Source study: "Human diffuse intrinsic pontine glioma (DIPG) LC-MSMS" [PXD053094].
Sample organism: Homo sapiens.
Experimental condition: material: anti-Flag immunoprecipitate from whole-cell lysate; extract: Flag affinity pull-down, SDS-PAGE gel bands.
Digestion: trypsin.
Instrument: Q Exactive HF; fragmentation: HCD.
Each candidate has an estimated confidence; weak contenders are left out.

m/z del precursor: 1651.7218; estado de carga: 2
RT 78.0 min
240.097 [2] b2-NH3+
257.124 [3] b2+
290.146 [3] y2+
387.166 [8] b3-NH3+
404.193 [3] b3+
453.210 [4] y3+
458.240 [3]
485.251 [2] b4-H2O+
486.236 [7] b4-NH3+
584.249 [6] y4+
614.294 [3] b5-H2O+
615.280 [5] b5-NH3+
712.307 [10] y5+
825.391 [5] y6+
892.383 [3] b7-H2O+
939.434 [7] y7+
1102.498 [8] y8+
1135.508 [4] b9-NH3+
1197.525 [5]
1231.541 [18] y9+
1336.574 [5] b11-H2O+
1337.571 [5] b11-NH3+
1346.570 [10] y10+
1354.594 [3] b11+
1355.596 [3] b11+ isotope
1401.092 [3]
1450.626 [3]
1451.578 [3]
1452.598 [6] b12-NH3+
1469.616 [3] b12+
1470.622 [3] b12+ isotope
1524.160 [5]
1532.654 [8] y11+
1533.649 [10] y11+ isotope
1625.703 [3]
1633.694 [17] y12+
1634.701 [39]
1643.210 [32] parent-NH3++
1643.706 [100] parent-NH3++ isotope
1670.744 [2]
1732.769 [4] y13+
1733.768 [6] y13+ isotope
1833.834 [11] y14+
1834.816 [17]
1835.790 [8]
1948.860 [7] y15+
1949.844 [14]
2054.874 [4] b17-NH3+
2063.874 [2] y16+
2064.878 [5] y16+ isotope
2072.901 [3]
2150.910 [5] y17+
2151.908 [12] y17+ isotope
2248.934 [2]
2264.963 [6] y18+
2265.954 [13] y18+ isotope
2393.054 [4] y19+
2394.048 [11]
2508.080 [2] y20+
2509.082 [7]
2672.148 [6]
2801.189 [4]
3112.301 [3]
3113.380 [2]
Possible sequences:
1. QQFVEYDKNSDDTVTWDEYNIQMYDR (prob. 0.99)
Chemical formula: C144H204N36O52S
Theoretical neutral mass: 3301.4146 Da
Precursor error: +4.4 ppm
Matched intensity: 73%
Cleavages seen: 21 of 25
Precursor neutral mass: 3301.429 Da
Order not shown by the fragments: V4-Y6, D25-R26